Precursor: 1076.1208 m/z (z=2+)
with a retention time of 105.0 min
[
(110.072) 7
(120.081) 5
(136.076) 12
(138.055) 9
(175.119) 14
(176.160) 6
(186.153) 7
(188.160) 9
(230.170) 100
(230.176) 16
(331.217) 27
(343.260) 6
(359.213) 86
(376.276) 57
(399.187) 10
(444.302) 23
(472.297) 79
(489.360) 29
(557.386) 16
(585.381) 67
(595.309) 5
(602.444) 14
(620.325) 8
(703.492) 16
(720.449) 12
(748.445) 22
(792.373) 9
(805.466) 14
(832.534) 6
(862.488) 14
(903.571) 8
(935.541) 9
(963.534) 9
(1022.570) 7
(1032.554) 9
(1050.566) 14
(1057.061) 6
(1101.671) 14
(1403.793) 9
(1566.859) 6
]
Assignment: [TMT6plex]-ELLYGGTSPTAETILK[TMT6plex]
How sure: almost certain
Runners-up: nothing close
Elemental formula: C92[13C]8H165N19[15N]2O30; Monoisotopic mass: 2150.2240 Da; Precursor error: +1.4 ppm; Intensity explained: 86%; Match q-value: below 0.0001; From protein: Double-stranded RNA-binding protein Staufen homolog 1 (STAU1, O95793); Position in protein: 458-473; Precursor neutral mass: 2150.227 Da
Peak assignments: immonium Y (136.076), whole tag (230.170), a1+ (331.217), b1+ (359.213), y1+ (376.276), internal-PTAE (399.187), a2+ (444.302), b2+ (472.297), y2+ (489.360), a3+ (557.386), b3+ (585.381), y3+ (602.444), y4+ (703.492), a4+ (720.449), b4+ (748.445), b5+ (805.466), y5+ (832.534), b6+ (862.488), y6+ (903.571), a7+ (935.541), b7+ (963.534), a8+ (1022.570), b8-H2O+ (1032.554), b8+ (1050.566), y8+ (1101.671), y12+ (1403.793), y13+ (1566.859)

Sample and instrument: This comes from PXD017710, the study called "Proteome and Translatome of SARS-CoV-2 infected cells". Sample source (organism): Homo sapiens. The sample: run type: fraction series; material: cells; fraction: 4. Digestion of the proteins employed trypsin. Mass spectrometer Q Exactive HF, fragmentation HCD.